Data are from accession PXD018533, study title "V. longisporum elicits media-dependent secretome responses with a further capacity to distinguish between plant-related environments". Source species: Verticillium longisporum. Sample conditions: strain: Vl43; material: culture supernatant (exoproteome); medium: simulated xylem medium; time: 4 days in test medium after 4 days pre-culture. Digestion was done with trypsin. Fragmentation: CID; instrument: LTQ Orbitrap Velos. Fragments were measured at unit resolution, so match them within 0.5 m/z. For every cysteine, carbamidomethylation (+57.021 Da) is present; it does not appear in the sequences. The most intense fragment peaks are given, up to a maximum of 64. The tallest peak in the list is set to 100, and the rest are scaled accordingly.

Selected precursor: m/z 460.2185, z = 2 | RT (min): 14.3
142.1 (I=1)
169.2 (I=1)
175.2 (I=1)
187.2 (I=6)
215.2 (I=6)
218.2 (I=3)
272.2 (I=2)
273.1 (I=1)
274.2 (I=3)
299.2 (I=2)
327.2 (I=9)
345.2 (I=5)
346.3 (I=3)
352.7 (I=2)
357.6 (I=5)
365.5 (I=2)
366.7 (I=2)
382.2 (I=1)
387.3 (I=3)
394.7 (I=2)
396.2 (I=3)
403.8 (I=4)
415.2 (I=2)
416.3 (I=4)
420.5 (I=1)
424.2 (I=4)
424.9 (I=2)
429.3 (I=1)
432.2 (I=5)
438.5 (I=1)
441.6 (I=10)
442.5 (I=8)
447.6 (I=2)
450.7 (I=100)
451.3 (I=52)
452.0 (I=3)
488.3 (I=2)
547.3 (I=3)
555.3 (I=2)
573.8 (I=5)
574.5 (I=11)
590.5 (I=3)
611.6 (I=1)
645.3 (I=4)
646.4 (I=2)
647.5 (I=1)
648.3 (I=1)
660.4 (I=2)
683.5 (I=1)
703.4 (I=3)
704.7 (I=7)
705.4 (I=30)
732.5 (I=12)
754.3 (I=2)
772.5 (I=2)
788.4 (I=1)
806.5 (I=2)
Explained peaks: 432.2 -> y(3) +CPR, 547.3 -> y(4) +D, 274.2 -> y(4)++, 705.4 -> y(6) +GT, 806.5 -> y(7) +T, 403.8 -> y(7)++, 215.2 -> b(2) +LT, 187.2 -> a(2), 345.2 -> a(4), 450.7 -> prec-H2O++
Sequence: LTGTDCPR (prob. 0.99)
Mods: only the fixed ones
Elemental formula: C36H62N12O14S
Precursor error: -0.5 ppm
Backbone bonds with an ion: 4 of 7
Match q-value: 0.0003
Measured neutral mass: 918.422 Da